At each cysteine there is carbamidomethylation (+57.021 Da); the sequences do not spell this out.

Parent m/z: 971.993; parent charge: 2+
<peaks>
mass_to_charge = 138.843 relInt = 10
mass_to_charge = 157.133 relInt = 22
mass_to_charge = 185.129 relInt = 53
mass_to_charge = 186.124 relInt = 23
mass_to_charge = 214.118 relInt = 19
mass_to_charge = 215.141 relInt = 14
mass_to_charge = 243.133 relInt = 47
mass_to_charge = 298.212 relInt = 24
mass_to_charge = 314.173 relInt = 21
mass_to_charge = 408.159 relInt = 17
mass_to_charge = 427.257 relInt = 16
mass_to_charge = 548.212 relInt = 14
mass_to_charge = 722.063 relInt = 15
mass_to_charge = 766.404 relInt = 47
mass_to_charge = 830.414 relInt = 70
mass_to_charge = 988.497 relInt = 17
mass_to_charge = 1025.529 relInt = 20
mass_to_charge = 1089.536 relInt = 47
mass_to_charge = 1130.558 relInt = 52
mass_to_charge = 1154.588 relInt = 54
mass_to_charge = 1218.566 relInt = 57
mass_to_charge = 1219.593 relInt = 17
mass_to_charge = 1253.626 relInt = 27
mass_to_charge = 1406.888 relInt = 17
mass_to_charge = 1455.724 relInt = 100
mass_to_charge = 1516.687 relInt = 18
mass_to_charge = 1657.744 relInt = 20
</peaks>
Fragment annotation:
  830.41 y6
  988.50 y8 +GT
  1089.54 y9 +T
  1218.57 y10 +E
  185.13 b2 +AI
  298.21 b3 +I
  427.26 b4 +E
  1025.53 y9-CH4SO
  157.13 a2
  314.17 int. IEA
  408.16 int. PYM[Oxidation]
Assignment: AIIEAQVETGTPYM[Oxidation]LYK (prob. 90%)
Theoretical neutral mass: 1941.9758 Da
Cleavages seen: 7 of 16
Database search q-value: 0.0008
Order not fixed by the main ion series: A1-I2, A5-V7, G10-T11, P12-K17

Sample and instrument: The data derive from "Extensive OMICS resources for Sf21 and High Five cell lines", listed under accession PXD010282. Organisms in this study: Spodoptera frugiperda and Trichoplusia ni. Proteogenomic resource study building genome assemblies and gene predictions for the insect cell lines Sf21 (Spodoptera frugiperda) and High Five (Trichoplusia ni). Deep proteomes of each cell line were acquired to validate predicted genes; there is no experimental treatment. Sample conditions: strain: High Five; material: cells; extract: tryptic peptides, high pH reversed-phase prefractionated; method: MaxQuant Andromeda peak list, HCD FTMS. Protein cleavage by trypsin. Note that fragments of known charge are reported as if singly charged.